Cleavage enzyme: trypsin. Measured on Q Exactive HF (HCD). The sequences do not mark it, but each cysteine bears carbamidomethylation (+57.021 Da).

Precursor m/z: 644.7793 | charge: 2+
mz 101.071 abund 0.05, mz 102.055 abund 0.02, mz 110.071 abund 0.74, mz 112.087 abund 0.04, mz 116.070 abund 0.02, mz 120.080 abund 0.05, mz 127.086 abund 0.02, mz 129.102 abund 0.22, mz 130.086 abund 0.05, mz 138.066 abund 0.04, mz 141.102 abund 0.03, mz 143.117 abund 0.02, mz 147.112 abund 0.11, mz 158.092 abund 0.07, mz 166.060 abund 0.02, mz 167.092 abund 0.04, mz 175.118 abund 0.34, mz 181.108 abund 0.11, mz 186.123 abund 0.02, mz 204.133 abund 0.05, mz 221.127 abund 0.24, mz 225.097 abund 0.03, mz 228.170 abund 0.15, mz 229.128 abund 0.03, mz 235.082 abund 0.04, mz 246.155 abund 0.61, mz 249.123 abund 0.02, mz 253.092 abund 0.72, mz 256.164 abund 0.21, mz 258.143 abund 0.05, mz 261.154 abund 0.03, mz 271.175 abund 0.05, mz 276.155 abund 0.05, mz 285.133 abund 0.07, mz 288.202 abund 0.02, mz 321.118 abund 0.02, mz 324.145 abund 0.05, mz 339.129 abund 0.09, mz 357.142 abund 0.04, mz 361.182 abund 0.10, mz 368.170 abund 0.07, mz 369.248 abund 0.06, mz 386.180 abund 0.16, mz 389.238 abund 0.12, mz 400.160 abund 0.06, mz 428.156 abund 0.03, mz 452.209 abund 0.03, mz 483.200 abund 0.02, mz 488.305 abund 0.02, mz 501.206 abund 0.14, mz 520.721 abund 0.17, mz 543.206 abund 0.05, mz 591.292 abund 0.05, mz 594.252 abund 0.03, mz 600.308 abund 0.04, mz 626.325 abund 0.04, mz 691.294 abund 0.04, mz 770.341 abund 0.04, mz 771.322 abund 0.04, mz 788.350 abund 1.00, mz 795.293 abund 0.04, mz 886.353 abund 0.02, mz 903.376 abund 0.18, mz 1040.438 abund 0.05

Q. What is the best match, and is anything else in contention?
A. TFHDPSQDDAR, high

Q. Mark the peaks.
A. 101.071 immonium Q; 110.071 immonium H; 112.087 immonium R-NH3; 120.080 immonium F; 158.092 y1-NH3; 175.118 y1; 221.127 a2; 225.097 HD-CO internal; 229.128 y2-NH3; 246.155 y2; 249.123 b2; 253.092 HD internal; 285.133 FH internal; 361.182 y3; 368.170 b3-H2O; 386.180 b3; 400.160 FHD internal; 483.200 b4-H2O; 501.206 b4; 520.721 y9^2; 543.206 PSQDD internal; 594.252 y10^2; 691.294 y6; 770.341 y7-H2O; 771.322 y7-NH3; 788.350 y7; 886.353 y8-NH3; 903.376 y8; 1040.438 y9